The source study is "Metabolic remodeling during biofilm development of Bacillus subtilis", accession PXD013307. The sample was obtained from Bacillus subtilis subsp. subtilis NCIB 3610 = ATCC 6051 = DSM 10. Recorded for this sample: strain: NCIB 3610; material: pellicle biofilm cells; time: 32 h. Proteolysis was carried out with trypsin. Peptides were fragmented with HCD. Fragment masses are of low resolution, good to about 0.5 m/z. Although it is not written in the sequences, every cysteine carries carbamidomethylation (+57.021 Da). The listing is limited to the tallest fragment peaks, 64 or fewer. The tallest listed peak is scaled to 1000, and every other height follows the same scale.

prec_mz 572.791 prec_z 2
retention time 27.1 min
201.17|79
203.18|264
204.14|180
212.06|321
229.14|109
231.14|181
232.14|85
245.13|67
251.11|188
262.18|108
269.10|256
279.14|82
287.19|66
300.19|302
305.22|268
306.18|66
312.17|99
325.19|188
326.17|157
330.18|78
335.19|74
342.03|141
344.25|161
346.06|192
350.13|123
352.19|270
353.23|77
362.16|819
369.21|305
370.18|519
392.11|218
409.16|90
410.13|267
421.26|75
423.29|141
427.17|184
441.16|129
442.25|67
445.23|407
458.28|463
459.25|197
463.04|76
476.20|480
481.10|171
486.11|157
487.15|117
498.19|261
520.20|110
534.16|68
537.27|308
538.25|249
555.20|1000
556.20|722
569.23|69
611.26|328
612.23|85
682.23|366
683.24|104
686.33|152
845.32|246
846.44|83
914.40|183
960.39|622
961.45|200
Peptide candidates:
* TEDIVEPVDK (0.90)
Matched intensity: 13% | Bonds covered: 5 of 9 | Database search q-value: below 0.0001 | Source protein: Flagellar M-ring protein (fliF, P23447) | Taxon: Bacillus subtilis | Precursor neutral mass: 1143.567 Da
Peak assignments: 203.18: a(2) | 231.14: b(2) | 245.13: y(2)-NH3 | 262.18: y(2) | 346.06: b(3) | 441.16: b(4)-H2O or y(4)-NH3 | 458.28: y(4) | 569.23: y(5)-H2O | 686.33: y(6) | 914.40: y(8)